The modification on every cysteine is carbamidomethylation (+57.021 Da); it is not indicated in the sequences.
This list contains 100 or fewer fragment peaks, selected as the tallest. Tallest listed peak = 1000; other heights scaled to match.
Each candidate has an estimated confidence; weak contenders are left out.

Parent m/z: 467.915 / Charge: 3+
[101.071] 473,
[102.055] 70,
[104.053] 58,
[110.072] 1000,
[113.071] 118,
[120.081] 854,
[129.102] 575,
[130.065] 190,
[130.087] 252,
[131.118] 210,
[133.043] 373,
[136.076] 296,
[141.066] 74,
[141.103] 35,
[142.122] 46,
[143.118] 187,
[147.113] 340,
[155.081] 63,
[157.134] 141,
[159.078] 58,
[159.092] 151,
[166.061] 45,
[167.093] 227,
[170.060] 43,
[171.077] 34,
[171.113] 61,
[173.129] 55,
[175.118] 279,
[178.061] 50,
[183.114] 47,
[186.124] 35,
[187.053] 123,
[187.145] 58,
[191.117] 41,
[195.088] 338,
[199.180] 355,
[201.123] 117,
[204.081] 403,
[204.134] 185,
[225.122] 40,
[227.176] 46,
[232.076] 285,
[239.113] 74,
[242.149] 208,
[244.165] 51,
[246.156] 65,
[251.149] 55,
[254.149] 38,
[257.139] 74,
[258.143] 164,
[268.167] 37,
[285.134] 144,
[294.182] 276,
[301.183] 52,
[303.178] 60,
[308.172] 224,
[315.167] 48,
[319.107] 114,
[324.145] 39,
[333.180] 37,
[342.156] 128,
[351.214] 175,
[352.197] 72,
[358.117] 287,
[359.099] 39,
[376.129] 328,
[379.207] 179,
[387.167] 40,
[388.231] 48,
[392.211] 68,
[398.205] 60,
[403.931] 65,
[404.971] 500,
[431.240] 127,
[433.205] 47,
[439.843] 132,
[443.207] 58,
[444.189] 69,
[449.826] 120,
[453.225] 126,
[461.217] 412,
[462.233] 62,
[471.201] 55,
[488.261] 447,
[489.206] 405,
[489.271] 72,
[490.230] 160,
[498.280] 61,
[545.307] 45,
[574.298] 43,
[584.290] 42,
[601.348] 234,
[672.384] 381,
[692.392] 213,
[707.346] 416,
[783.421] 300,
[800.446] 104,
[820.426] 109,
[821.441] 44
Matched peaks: y1 +K 147.11 | y2 +F 294.18 | y3 +H 431.24 | y4 +G 488.26 | y5 +I 601.35 | y6 +A 672.38 | y7 +Q 800.45 | b2 +CA 232.08 | b3 +S 319.11 | b4 +G 376.13 | y1-H2O 129.10 | y1-NH3 130.09 | y7-NH3 783.42 | y7-NH3^2 392.21 | b4-H2O 358.12 | b5-H2O 471.20 | b6-H2O 584.29 | a1 133.04 | a2 204.08 | internal AS-H2O 141.07 | internal GI-CO 143.12 | internal AS 159.08 | internal GH-CO 167.09 | internal GI 171.11 | internal GH 195.09 | internal II-CO 199.18 | internal II 227.18 | internal IQ 242.15 | internal HF-CO 257.14 | internal SGI 258.14 | internal HF 285.13 | internal IGH 308.17 | internal GHF 342.16 | internal AIGH 379.21 | immonium Q 101.07 | immonium H 110.07 | immonium F 120.08
Potential peptides:
1. CASGIIQAIGHFK (high, 99%)
Modified residues: only the fixed ones
Calculated monoisotopic mass: 1400.7235 Da
Explained intensity: 59%
Bond coverage: 10 of 12
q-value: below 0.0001
Order not shown by the fragments: C1-A2

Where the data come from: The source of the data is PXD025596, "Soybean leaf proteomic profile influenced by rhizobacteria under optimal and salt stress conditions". Sample source (organism): Glycine max. Sample conditions: material: leaf; setting: growth chamber, vermiculite; time: 28 days after planting. The peptides result from digestion with trypsin. Tandem mass spectra were obtained on Q Exactive HF.